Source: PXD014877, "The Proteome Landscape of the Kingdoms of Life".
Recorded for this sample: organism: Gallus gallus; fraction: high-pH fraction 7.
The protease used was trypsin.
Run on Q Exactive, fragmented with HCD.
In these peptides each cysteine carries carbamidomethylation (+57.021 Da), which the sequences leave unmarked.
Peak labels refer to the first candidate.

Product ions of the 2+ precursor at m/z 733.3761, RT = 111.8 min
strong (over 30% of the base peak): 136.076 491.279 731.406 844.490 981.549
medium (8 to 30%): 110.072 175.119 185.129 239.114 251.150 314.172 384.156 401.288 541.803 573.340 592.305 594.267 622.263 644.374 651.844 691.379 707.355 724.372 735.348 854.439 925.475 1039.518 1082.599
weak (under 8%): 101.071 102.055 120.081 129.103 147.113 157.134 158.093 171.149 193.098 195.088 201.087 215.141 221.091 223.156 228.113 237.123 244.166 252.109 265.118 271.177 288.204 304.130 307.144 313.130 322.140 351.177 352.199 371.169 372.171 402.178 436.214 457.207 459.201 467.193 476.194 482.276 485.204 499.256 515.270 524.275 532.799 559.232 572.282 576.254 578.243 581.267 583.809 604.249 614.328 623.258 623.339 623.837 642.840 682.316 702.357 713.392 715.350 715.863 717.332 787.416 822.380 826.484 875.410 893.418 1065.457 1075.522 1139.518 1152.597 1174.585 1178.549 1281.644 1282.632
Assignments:
- 175.119: y1
- 288.204: y2
- 401.288: y3
- 573.340: y5
- 644.374: y6
- 731.406: y7
- 844.490: y8
- 981.549: y9
- 491.279: y9 2+
- 1082.599: y10
- 541.803: y10 2+
- 623.339: y11 2+
- 651.844: y12 2+
- 221.091: b2
- 384.156: b3
- 485.204: b4
- 622.263: b5
- 735.348: b6
- 822.380: b7
- 893.418: b8
- 1065.457: b10
- 1178.549: b11
- 158.093: y1-NH3
- 271.177: y2-NH3
- 713.392: y7-H2O
- 826.484: y8-H2O
- 482.276: y9-H2O 2+
- 532.799: y10-H2O 2+
- 614.328: y11-H2O 2+
- 642.840: y12-H2O 2+
- 467.193: b4-H2O
- 604.249: b5-H2O
- 717.332: b6-H2O
- 875.410: b8-H2O
- 193.098: a2
- 457.207: a4
- 594.267: a5
- 707.355: a6
- 724.372: p-H2O 2+
- 223.156: internal HL-CO
- 237.123: internal YT-CO
- 239.114: internal TH
- 251.150: internal HL
- 265.118: internal YT
- 304.130: internal GYT-H2O
- 322.140: internal GYT
- 352.199: internal THL
- 402.178: internal YTH
- 459.201: internal GYTH
- 110.072: Imm-H
- 136.076: Imm-Y
- 623.837: y11 2+ isotope
Likeliest peptide: YGYTHLSAGDLLR, probability 99%
PTMs: none
Formula: C66H100N18O20
Intensity explained: 77%
Backbone bonds with an ion: 11 of 12
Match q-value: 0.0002
Measured neutral mass: 1464.738 Da